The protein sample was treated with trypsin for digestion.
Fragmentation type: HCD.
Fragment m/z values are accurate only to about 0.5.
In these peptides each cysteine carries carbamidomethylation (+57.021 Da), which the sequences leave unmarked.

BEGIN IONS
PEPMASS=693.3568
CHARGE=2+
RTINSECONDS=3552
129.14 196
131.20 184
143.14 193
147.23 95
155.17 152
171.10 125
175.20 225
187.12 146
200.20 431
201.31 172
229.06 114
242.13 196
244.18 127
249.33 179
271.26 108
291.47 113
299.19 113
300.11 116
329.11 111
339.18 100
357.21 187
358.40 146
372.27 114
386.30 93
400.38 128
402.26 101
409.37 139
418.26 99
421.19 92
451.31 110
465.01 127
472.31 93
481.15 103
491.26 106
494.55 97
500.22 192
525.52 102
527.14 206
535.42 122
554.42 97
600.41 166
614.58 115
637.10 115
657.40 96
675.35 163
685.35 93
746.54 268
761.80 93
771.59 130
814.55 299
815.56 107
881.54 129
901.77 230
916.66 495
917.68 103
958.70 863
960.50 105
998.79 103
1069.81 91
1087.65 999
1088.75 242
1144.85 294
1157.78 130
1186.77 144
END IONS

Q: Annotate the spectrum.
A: {"129.14": "b2", "175.20": "y1", "200.20": "b3", "271.26": "a4", "299.19": "b4", "400.38": "a5", "451.31": "y3 or y7++", "554.42": "b7-H2O", "814.55": "y6", "815.56": "y6 13C", "958.70": "y8", "1087.65": "y9", "1088.75": "y9 13C", "1186.77": "y10"}

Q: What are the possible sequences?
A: GAAVEGSTVYLYR
Conf.: 99%

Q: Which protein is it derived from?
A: Uncharacterized protein (DR_A0281, Q9RYN0), residues 68 to 80.